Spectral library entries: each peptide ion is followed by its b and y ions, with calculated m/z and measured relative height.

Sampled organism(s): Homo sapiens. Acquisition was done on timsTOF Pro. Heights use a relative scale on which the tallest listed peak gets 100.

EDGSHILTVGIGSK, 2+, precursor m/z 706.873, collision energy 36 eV
526.19 → 29 "b5"
639.27 → 8 "b6"
661.39 → 100 "y7"
774.47 → 88 "y8"
1024.61 → 68 "y10"

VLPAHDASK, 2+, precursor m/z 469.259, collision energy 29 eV
234.14 → 76 "y2"
305.18 → 71 "y3"
420.21 → 100 "y4"
557.27 → 56 "y5"
628.30 → 82 "y6"
725.36 → 44 "y7"
838.44 → 75 "y8"

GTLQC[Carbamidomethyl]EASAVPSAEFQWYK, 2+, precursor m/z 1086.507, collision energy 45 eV
400.22 → 87 "b4"
496.26 → 42 "y3"
560.25 → 91 "b5"
689.29 → 61 "b6"
760.33 → 100 "b7"
771.38 → 67 "y5"
847.36 → 60 "b8"
900.43 → 9 "y6"
918.40 → 17 "b9"
1017.47 → 46 "b10"
1058.49 → 41 "y8"
1114.52 → 91 "b11"
1155.55 → 60 "y9"
1254.62 → 33 "y10"
1325.65 → 51 "y11"
1412.68 → 67 "y12"
1612.76 → 47 "y14"

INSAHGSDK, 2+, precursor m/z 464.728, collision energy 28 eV
349.17 → 14 "y3"
580.28 → 10 "b6"
614.29 → 15 "y6"
667.32 → 14 "b7"
701.32 → 3 "y7"
782.34 → 10 "b8"
815.36 → 100 "y8"

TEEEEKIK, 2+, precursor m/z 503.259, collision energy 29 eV
388.29 → 35 "y3"
489.18 → 72 "b4"
517.33 → 92 "y4"
646.38 → 16 "y5"
746.32 → 81 "b6"
775.42 → 100 "y6"
904.46 → 69 "y7"

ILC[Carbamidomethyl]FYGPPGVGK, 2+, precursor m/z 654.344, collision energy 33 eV
227.18 → 30 "b2"
360.22 → 25 "y4"
387.21 → 75 "b3"
457.28 → 21 "y5"
534.27 → 38 "b4"
554.33 → 30 "y6"
611.35 → 80 "y7"
697.34 → 31 "b5"
774.41 → 83 "y8"
921.48 → 100 "y9"
1005.49 → 11 "b9"
1081.51 → 19 "y10"
1194.60 → 8 "y11"

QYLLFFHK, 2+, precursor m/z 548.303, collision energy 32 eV
284.17 → 38 "y2"
292.13 → 48 "b2"
405.21 → 29 "b3"
431.24 → 30 "y3"
578.31 → 100 "y4"
691.39 → 40 "y5"
804.48 → 36 "y6"
967.54 → 26 "y7"

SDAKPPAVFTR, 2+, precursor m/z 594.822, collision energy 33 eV
274.10 → 10 "b3"
276.17 → 9 "y2"
402.20 → 13 "b4"
423.24 → 10 "y3"
499.25 → 11 "b5"
522.30 → 9 "y4"
593.34 → 11 "y5"
690.39 → 33 "y6"
787.45 → 100 "y7"
913.48 → 6 "b9"
915.54 → 8 "y8"
986.58 → 9 "y9"
1014.53 → 7 "b10"

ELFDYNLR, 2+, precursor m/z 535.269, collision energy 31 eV
243.13 → 5 "b2"
288.20 → 33 "y2"
390.20 → 36 "b3"
402.25 → 27 "y3"
565.31 → 55 "y4"
680.34 → 90 "y5"
827.40 → 100 "y6"
940.49 → 47 "y7"

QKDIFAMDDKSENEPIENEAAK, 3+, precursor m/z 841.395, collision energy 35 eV
372.19 → 100 "b3"
436.23 → 35 "y8++"
485.27 → 32 "b4"
632.34 → 5 "b5"
640.30 → 42 "b11++"
774.40 → 55 "y7"
787.37 → 48 "y14++"
834.42 → 30 "b7"
871.45 → 61 "y8"
910.40 → 71 "y16++"
945.92 → 15 "y17++"
1000.49 → 28 "y9"
1019.46 → 51 "y18++"
1064.47 → 17 "b9"
1133.51 → 32 "y20++"
1197.56 → 47 "y21++"
1243.58 → 22 "y11"
1330.61 → 56 "y12"